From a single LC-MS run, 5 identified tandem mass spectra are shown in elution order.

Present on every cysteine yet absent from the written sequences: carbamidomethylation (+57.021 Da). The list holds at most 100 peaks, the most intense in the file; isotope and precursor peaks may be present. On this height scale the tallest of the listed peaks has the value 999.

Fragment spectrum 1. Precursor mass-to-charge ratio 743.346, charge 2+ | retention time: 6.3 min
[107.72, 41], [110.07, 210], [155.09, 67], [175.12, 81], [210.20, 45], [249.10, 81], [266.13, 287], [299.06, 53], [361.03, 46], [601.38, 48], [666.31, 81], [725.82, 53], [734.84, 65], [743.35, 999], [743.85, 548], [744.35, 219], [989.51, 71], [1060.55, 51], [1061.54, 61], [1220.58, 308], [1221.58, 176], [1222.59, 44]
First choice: HQCAGSEDAVQKR
Match probability: 90%
Close rivals: none found
Matched intensity: 92%; Bond coverage: 5 of 12; Neutral mass: 1484.677 Da
Annotation: 110.07: imm H; 175.12: y1; 249.10: b2-NH3; 266.13: b2; 601.38: y5; 666.31: y12-NH3^2+; 734.84: parent-NH3^2+; 743.35: parent^2+; 743.85: parent^2+ iso1; 744.35: parent^2+ iso2; 989.51: y9; 1060.55: y10; 1061.54: y10 iso1; 1220.58: y11; 1221.58: y11 iso1; 1222.59: y11 iso2

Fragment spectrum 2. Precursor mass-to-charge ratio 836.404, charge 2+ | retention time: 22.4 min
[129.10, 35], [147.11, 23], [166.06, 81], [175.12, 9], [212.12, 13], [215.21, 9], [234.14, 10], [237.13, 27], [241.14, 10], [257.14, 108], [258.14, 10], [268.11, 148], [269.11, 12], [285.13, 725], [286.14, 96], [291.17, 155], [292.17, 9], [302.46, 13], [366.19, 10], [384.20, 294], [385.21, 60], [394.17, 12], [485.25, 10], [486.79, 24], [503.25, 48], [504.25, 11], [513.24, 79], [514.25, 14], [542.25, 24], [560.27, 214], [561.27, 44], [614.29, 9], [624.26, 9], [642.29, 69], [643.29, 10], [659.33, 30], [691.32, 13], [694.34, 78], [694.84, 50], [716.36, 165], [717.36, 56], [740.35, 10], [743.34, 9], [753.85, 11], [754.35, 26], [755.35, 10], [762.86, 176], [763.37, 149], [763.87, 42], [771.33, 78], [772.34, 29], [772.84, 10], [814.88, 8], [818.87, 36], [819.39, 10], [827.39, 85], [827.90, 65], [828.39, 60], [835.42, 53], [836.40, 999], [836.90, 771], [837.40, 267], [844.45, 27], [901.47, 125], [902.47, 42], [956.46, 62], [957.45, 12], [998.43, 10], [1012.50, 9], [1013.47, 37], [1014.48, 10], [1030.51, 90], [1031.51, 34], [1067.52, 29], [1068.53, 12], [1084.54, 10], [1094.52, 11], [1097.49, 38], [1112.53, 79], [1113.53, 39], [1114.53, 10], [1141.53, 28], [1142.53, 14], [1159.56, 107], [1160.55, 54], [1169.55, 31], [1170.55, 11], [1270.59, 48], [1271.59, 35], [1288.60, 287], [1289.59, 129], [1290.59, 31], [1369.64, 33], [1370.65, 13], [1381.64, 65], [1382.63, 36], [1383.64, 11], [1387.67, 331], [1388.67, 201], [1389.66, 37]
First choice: FHVEEEGKGVGPDGSK
Match probability: 99%
Close rivals: none found
Matched intensity: 90%; Bond coverage: 14 of 15; Neutral mass: 1670.793 Da
Annotation: 129.10: y1-H2O; 147.11: y1; 234.14: y2; 237.13: int(HV); 257.14: a2; 258.14: a2 iso1; 285.13: b2; 286.14: b2 iso1; 291.17: y3; 366.19: b3-H2O; 384.20: b3; 385.21: b3 iso1; 485.25: a4; 503.25: y5; 504.25: y5 iso1; 513.24: b4; 514.25: b4 iso1; 542.25: y6-H2O; 560.27: y6; 561.27: y6 iso1; 614.29: a5; 642.29: b5; 643.29: b5 iso1; 659.33: y7; 691.32: b13^2+; 694.34: y14^2+; 694.84: y14^2+ iso1; 716.36: y8; 717.36: y8 iso1; 743.34: a6; 754.35: b15-H2O^2+; 762.86: y15^2+; 763.37: y15^2+ iso1; 763.87: y15^2+ iso2; 771.33: b6; 772.34: b6 iso1; 827.39: parent-H2O^2+; 827.90: parent-H2O^2+ iso1; 836.40: parent^2+; 836.90: parent^2+ iso1; 837.40: parent^2+ iso2; 844.45: y9; 901.47: y10; 902.47: y10 iso1; 956.46: b8; 1012.50: y11-H2O; 1013.47: b9; 1014.48: b9 iso1; 1030.51: y11; 1031.51: y11 iso1; 1084.54: a10; 1094.52: b10-H2O; 1112.53: b10; 1113.53: b10 iso1; 1114.53: b10 iso2; 1141.53: y12-H2O; 1159.56: y12; 1160.55: y12 iso1; 1169.55: b11; 1170.55: b11 iso1; 1270.59: y13-H2O; 1271.59: y13-H2O iso1; 1288.60: y13; 1289.59: y13 iso1; 1290.59: y13 iso2; 1381.64: b13; 1387.67: y14; 1388.67: y14 iso1

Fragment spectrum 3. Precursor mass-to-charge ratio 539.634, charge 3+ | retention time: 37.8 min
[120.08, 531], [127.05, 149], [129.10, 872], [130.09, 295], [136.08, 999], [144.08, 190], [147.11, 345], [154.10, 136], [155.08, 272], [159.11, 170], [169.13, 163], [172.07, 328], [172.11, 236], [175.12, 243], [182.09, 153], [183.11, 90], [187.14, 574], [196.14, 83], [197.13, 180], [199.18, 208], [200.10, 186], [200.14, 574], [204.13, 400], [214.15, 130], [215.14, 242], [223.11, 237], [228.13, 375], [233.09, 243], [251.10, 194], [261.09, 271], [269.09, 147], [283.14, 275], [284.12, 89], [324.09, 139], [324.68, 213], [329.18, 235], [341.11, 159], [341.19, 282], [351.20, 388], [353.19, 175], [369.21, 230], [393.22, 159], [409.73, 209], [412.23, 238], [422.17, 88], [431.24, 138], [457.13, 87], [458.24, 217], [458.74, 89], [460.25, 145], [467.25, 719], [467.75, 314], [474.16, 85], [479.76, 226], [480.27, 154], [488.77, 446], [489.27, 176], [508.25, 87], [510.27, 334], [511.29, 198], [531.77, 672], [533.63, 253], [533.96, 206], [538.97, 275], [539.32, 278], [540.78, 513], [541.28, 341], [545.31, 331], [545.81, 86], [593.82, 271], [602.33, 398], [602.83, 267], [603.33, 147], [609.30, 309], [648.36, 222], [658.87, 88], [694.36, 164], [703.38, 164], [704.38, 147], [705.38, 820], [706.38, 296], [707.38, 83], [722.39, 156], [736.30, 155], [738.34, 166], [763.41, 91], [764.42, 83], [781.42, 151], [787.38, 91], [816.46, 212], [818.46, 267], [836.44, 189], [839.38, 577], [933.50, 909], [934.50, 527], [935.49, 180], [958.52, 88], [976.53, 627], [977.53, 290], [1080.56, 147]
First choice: QATINIGTIGHVAHGK
Match probability: 99%
Close rivals: none found
Matched intensity: 40%; Bond coverage: 14 of 15; Neutral mass: 1615.880 Da
Annotation: 129.10: y1-H2O; 130.09: y1-NH3; 147.11: y1; 172.11: a2; 182.09: b2-H2O; 200.10: b2; 204.13: y2; 283.14: b3-H2O; 284.12: b3-NH3; 324.68: y6^2+; 329.18: int(TIN); 341.19: y3; 353.19: y7^2+; 409.73: y8^2+; 412.23: y4; 460.25: y9^2+; 479.76: y10-H2O^2+; 480.27: y10-H2O^2+ iso1; 488.77: y10^2+; 489.27: y10^2+ iso1; 510.27: b5-H2O; 511.29: y5; 533.63: parent-H2O^3+; 533.96: parent-H2O^3+ iso1; 545.31: y11^2+; 545.81: y11^2+ iso1; 593.82: y12-NH3^2+; 602.33: y12^2+; 602.83: y12^2+ iso1; 603.33: y12^2+ iso2; 648.36: y6; 658.87: y13^2+; 705.38: y7; 706.38: y7 iso1; 707.38: y7 iso2; 781.42: b8-H2O; 818.46: y8; 958.52: y10-H2O; 976.53: y10; 977.53: y10 iso1
Further peaks fit a co-eluting peptide: NGNSYFPNYKFHK, charge 3, m/z 539.26; its peaks: 172.07: b2; 431.24: y3; 722.39: y5; 836.44: y6; 933.50: y7; 1080.56: y8

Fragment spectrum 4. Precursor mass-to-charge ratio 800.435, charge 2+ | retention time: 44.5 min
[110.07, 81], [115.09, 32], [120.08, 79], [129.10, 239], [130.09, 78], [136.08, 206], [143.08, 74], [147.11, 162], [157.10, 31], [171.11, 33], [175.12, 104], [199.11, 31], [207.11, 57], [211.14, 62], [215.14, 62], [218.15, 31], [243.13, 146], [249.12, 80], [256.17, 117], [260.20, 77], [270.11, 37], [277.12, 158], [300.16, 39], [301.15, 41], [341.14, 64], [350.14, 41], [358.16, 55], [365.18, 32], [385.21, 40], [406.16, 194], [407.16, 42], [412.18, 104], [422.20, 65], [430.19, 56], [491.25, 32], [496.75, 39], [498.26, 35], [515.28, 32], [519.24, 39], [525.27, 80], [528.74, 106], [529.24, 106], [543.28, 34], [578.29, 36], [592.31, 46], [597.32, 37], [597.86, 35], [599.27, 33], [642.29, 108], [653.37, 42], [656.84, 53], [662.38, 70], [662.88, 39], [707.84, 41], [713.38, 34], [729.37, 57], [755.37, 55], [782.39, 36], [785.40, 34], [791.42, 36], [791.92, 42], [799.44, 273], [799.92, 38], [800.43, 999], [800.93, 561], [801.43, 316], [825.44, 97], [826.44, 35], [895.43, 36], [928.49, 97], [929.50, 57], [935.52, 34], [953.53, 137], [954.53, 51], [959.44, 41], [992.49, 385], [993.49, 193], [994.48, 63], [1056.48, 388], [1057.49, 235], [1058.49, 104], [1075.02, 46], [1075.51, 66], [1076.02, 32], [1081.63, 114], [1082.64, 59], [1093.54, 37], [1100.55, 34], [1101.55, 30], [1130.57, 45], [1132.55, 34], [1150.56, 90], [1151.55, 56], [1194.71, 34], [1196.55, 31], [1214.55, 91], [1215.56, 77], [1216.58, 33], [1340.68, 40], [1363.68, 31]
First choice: FEEIKKEVSSYIK
Match probability: 99%
Close rivals: none found
Matched intensity: 44%; Bond coverage: 8 of 12; Neutral mass: 1598.855 Da
Annotation: 120.08: imm F; 129.10: y1-H2O; 130.09: y1-NH3; 136.08: imm Y; 147.11: y1; 249.12: a2; 260.20: y2; 277.12: b2; 406.16: b3; 407.16: b3 iso1; 519.24: b4; 597.32: y5; 597.86: y10^2+; 653.37: y11-H2O^2+; 662.38: y11^2+; 662.88: y11^2+ iso1; 791.42: parent-H2O^2+; 791.92: parent-NH3^2+; 800.43: parent^2+; 800.93: parent^2+ iso1; 801.43: parent^2+ iso2; 825.44: y7; 826.44: y7 iso1; 935.52: y8-H2O; 953.53: y8; 954.53: y8 iso1; 1081.63: y9; 1194.71: y10; 1340.68: b11
Further peaks fit a co-eluting peptide: AALEGTPGM[Oxidation]IGYGM[Oxidation]AK, charge 2, m/z 799.88; its peaks: 143.08: b2; 218.15: y2; 256.17: b3; 365.18: y3; 385.21: b4; 422.20: y4; 543.28: b6; 642.29: y6; 959.44: y9; 1056.48: y10; 1214.55: y12

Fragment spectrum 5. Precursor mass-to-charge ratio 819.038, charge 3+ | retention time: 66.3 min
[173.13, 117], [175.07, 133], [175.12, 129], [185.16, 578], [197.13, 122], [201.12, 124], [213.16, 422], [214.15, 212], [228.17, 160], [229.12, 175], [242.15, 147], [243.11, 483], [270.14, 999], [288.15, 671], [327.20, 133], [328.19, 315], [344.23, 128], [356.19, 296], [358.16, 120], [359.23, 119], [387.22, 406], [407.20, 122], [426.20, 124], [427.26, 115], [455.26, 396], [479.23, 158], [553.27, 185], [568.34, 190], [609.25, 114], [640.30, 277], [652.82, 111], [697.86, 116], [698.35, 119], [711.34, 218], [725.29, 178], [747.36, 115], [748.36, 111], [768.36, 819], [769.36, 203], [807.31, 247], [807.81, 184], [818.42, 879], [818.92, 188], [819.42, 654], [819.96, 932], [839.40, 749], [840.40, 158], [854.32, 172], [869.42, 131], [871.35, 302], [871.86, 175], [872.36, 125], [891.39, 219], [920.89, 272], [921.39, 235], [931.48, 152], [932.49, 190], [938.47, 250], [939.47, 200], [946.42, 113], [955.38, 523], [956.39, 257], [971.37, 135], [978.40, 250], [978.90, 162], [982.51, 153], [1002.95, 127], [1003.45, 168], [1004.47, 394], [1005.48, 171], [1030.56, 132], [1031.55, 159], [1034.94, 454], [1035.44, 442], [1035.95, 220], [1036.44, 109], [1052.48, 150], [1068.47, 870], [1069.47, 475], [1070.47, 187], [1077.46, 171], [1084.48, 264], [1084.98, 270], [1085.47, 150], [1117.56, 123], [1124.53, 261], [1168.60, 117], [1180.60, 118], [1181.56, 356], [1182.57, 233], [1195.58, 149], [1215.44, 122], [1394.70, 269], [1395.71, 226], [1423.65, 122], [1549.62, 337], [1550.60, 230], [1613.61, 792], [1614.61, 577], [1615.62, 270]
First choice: SSIVIDVKPWDDETNM[Oxidation]SDMEK
Match probability: 98%
Close rivals: none found
Matched intensity: 33%; Bond coverage: 11 of 20; Neutral mass: 2454.092 Da
Annotation: 175.07: b2; 270.14: b3-H2O; 288.15: b3; 328.19: int(VID); 359.23: a4; 387.22: b4; 407.20: y3; 427.26: int(VIDV); 609.25: y5; 807.31: y13^2+; 807.81: y13^2+ iso1; 871.35: y14^2+; 920.89: y15^2+; 921.39: y15^2+ iso1; 971.37: y8; 978.40: y16^2+; 978.90: y16^2+ iso1; 1002.95: y17-CH4SO^2+; 1003.45: y17-CH4SO^2+ iso1; 1034.94: y17^2+; 1035.44: y17^2+ iso1; 1035.95: y17^2+ iso2; 1036.44: y17^2+ iso3; 1052.48: y18-CH4SO^2+; 1084.48: y18^2+; 1084.98: y18^2+ iso1; 1215.44: y10; 1613.61: y13; 1614.61: y13 iso1; 1615.62: y13 iso2

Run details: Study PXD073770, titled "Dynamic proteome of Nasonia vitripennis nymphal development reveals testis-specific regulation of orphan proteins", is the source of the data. Taxonomy: Nasonia vitripennis. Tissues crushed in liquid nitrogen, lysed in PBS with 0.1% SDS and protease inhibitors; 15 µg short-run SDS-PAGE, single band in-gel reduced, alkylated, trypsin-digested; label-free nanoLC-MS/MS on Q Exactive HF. The proteins had been digested by trypsin. The mass spectrometer used for acquisition was Q Exactive HF.